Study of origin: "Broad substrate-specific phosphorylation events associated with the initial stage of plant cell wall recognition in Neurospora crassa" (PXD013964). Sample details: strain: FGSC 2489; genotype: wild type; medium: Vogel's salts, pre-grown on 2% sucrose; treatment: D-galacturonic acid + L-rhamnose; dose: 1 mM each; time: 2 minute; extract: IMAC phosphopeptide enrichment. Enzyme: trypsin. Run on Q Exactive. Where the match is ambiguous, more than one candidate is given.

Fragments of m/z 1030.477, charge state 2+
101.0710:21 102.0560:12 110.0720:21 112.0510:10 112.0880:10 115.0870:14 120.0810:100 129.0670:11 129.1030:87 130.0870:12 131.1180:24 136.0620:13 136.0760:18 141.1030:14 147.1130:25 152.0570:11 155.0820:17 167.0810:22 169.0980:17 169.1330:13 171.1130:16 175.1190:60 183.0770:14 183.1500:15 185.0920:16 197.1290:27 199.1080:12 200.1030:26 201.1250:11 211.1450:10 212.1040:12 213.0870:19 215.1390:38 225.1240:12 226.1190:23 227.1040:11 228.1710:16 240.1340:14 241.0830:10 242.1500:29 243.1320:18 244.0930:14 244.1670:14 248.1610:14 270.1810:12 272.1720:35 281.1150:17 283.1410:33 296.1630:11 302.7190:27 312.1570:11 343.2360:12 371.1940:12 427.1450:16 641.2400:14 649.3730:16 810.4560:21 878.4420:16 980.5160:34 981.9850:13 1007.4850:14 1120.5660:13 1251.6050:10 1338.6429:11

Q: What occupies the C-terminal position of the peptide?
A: Arginine, written R.

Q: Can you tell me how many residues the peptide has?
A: Residue count: 18.

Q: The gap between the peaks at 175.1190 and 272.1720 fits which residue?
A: It works out to 97.0530, which fits proline (P) (residue mass 97.0528).

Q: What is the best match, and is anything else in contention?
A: AQT[Phospho]LDLSMLEGGDYTIPR
How sure: 0.90
Competing matches: AQTLDLS[Phospho]MLEGGDYTIPR 0.05

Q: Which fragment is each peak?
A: y(1) 175.1190; y(2) 272.1720; b(3)-H3PO4 283.1410; b(2) 200.1030; imm Q 101.0710; imm Y 136.0760; y(5) 649.3730; y(8) 878.4420; y(9) 1007.4850; b(2)-NH3 183.0770; EGG internal 244.0930; y(10) 1120.5660; imm E 102.0560; y(12) 1338.6429; imm R-NH3 112.0880; y(11) 1251.6050